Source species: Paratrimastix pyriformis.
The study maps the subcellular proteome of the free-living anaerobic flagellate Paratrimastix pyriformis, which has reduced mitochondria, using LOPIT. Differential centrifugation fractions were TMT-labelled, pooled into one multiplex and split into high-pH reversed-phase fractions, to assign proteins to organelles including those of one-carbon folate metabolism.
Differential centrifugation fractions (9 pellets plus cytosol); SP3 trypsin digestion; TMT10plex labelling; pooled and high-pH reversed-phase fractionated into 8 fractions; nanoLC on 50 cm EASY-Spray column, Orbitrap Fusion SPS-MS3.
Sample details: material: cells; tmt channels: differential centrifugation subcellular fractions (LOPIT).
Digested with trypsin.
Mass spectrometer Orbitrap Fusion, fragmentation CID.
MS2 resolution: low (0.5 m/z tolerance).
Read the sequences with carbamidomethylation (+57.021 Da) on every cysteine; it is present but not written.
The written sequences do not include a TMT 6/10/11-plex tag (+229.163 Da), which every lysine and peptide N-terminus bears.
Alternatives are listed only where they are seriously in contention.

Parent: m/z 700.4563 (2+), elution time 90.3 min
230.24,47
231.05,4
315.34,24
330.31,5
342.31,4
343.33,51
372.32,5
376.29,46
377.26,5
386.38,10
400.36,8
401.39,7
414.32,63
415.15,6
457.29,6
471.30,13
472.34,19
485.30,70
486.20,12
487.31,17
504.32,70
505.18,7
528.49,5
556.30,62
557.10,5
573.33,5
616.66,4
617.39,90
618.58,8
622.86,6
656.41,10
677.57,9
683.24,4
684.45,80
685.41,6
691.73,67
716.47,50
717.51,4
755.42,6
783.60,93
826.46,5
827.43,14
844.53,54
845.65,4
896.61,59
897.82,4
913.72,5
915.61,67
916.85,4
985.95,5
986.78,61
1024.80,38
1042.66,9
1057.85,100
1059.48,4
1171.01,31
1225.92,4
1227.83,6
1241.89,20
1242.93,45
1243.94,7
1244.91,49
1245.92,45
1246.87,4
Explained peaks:
y1 376.29
y2 504.32
y3 617.39
y4 716.47
y5 844.53
y6 915.61
y7 986.78
y8 1057.85
b1 343.33
b2 414.32
b3 485.30
b4 556.30
b5 684.45
b6 783.60
b7 896.61
b8 1024.80
y2-NH3 487.31
a1 315.34
a2 386.38
a3 457.29
a4 528.49
a5 656.41
prec-H2O++ 691.73
y1 isotope 377.26
b2 isotope 415.15
b3 isotope 486.20
y2 isotope 505.18
b4 isotope 557.10
y3 isotope 618.58
b5 isotope 685.41
y4 isotope 717.51
y5 isotope 845.65
Top hit: LAAAQVIQK - very strong, 99%
PTMs: only the fixed ones
Molecular formula: C58[13C]8H116N14[15N]2O16
Monoisotopic mass: 1398.8964 Da
Protein match: non-specific serine/threonine protein kinase (PAPYR_7445, A0ABQ8UD33)
Residues: 731-739
Organism: Paratrimastix pyriformis
Observed mass: 1398.898 Da